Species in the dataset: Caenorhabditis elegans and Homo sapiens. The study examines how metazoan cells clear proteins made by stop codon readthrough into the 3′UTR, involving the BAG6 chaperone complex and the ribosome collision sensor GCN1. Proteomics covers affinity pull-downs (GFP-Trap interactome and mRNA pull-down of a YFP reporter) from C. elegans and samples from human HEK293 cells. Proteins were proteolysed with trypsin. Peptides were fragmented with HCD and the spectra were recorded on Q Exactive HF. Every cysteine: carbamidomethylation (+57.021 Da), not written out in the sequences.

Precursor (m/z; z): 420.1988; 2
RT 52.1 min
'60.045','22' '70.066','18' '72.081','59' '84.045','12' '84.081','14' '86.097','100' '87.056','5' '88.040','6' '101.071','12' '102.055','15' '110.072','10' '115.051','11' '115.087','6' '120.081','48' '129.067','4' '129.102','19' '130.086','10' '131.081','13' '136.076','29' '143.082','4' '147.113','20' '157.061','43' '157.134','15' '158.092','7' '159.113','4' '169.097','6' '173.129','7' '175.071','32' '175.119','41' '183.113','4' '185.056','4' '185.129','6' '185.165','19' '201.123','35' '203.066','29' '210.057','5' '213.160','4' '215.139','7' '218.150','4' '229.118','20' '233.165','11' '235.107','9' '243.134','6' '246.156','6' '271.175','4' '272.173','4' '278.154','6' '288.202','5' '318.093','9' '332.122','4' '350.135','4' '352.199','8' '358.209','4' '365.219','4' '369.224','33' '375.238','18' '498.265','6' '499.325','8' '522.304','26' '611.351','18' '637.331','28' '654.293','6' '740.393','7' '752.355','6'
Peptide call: SDDFSIR
P(correct): 50%
Other possibilities: SDDFSLR (50%)
I/L variants: identical fragment masses.
Observed mass: 838.383 Da
Fragment matches for the first candidate: 86.10: immonium L/I, 120.08: immonium F, 175.12: y1+, 175.07: a2+, 203.07: b2+, 637.33: y5+, 522.30: y4+, 60.05: a1+, 375.24: y3+, 318.09: b3+, 158.09: y1-NH3+, 752.36: y6+, 88.04: immonium D, 288.20: y2+, 332.12: DFS-H2O internal, 350.14: DFS internal, 271.18: y2-NH3+, 185.06: b2-H2O+, 358.21: y3-NH3+